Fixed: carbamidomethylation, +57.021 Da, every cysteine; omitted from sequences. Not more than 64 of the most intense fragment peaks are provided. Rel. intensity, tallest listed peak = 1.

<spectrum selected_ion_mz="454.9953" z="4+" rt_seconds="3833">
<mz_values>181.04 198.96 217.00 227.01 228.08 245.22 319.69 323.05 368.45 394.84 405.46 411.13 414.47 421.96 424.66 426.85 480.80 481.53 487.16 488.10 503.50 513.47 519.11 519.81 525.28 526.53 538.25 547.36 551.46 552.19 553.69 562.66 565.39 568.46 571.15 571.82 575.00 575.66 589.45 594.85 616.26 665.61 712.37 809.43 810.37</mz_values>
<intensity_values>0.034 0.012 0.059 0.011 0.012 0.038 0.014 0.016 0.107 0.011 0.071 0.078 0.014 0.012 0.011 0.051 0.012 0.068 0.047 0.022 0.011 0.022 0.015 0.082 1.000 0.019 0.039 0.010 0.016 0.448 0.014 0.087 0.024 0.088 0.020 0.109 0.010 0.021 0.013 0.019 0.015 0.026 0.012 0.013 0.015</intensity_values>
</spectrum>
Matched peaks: a2 = 217.00, b2 = 245.22, y9+++ = 368.45, y10+++ = 411.13, y12+++ = 487.16, y13+++ = 525.28, y9++ = 552.19, y4 = 565.39, y14+++ = 568.46, y11++ = 665.61
Plausible peptides: {"DENEVKPVPPFKRVY": "99%"}
Modifications: none
Monoisotopic mass: 1815.9519 Da
Precursor mass error: +0.1 ppm
Share of listed intensity explained: 67%
Organism: Schizosaccharomyces pombe
Order taken from the database: P7-F11, K12-Y15

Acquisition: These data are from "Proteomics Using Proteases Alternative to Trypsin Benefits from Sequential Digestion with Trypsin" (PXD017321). Organism(s): Schizosaccharomyces pombe OY26. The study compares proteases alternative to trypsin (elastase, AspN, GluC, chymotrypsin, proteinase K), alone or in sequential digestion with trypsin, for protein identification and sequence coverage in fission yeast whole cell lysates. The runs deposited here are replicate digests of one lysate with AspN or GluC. Peptides were generated by digestion with Asp-N. Fragmentation: CID; instrument: LTQ Orbitrap Elite. Fragments were measured at unit resolution, so match them within 0.5 m/z.